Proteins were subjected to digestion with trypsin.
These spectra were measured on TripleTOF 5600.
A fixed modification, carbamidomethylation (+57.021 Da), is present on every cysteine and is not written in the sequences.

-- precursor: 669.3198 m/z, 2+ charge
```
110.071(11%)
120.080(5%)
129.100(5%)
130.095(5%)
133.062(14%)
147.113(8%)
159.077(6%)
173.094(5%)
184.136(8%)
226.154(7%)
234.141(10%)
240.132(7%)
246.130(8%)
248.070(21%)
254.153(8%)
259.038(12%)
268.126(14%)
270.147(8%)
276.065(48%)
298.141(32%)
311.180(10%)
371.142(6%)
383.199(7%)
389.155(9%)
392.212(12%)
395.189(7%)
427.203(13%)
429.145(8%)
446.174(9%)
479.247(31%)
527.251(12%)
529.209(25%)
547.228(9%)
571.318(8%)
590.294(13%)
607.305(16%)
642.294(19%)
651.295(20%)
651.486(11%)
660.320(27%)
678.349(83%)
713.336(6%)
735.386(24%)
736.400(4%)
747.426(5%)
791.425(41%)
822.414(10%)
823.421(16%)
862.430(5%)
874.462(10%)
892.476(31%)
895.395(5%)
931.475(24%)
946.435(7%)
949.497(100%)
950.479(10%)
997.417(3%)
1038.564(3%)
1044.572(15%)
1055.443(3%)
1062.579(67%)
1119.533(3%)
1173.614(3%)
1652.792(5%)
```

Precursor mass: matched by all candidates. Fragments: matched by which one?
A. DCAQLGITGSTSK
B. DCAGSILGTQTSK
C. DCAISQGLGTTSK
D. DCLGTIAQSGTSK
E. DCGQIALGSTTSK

DCLGTIAQSGTSK (D). The matched b and y ions number 5 for A, 4 for B, 6 for C, 15 for D and 4 for E.

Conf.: confident, 99%
Identified fragments: 949.497 y10; 678.349 y7; 1062.579 y11; 276.065 b2; 791.425 y8; 479.247 y5; 892.476 y9; 660.320 precursor-H2O++; 529.209 b5-H2O; 931.475 y10-H2O; 248.070 a2; 642.294 b6-H2O; 607.305 y6; 1044.572 y11-H2O; 392.212 y4; 234.141 y2; 874.462 y9-H2O; 547.228 b5; 389.155 b3; 446.174 b4; 147.113 y1; 946.435 b9; 159.077 int GT; 371.142 b3-H2O; 713.336 b7-H2O